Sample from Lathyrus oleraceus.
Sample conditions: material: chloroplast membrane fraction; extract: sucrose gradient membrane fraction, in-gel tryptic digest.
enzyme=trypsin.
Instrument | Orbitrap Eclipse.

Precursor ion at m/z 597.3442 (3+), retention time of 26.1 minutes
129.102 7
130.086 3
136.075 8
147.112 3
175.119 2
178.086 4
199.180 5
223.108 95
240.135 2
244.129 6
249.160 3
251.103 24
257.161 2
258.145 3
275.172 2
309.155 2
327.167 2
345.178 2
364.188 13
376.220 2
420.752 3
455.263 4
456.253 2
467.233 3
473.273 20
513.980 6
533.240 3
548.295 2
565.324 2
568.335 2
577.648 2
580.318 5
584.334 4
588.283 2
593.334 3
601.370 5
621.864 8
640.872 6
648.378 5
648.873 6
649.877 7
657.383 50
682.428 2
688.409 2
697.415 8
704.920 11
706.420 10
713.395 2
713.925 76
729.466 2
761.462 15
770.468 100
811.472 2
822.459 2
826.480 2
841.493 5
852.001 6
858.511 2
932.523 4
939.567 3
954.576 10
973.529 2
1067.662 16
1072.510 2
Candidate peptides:
1) SYLIAIRDEKKPTQK 0.99
Mods: none | Calculated mass: 1789.0098 Da | Precursor mass error: +0.6 ppm | Explained intensity: 80% | Residues whose order the peaks leave open: none
Interpreted peaks:
  147.11 y_1
  275.17 y_2
  376.22 y_3
  473.27 y_4
  601.37 y_5
  729.47 y_6
  858.51 y_7
  973.53 y_8
  565.32 y_9++
  621.86 y_10++
  657.38 y_11++
  713.93 y_12++
  770.47 y_13++
  513.98 y_13+++
  852.00 y_14++
  568.34 y_14+++
  251.10 b_2
  364.19 b_3
  932.52 b_8
  822.46 b_14++
  129.10 y_1-H2O
  130.09 y_1-NH3
  257.16 y_2-H2O
  258.15 y_2-NH3
  455.26 y_4-H2O
  420.75 y_7-H2O++
  648.38 y_11-H2O++
  648.87 y_11-NH3++
  704.92 y_12-H2O++
  761.46 y_13-H2O++
  223.11 a_2
  309.16 internal PTQ-H2O
  327.17 internal PTQ
  136.08 Imm-Y